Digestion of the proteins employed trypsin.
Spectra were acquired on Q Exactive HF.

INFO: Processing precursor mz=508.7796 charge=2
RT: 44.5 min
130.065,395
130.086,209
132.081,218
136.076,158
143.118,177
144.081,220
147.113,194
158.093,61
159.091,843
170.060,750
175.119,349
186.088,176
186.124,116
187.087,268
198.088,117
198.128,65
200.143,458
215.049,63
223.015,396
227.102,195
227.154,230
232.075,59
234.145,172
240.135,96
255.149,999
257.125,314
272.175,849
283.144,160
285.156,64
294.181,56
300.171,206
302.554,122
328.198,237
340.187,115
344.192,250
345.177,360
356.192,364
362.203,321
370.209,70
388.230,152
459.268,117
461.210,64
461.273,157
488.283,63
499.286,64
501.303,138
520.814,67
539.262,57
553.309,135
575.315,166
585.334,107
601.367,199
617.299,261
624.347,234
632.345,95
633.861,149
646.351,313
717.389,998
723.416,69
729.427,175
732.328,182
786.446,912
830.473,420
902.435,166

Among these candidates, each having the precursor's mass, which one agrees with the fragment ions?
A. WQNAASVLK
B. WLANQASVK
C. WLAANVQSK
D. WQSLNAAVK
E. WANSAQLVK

Candidate C.

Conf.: 0.99
Fragment ions: 130.09 y1-NH3; 147.11 y1; 159.09 immonium W; 234.15 y2; 257.13 AAN internal; 272.18 a2; 285.16 ANV internal; 300.17 b2; 344.19 y3-H2O; 345.18 y3-NH3; 356.19 AANV internal; 362.20 y3; 370.21 LAAN internal; 461.27 y4; 539.26 b5-NH3; 575.32 y5; 646.35 y6; 717.39 y7; 830.47 y8
Likely also present: AC[+57.0215]GGALELAR, 2+, precursor 509.26. Ions: 175.12 y1; 232.08 b2; 488.28 y4; 601.37 y5; 729.43 y7; 786.45 y8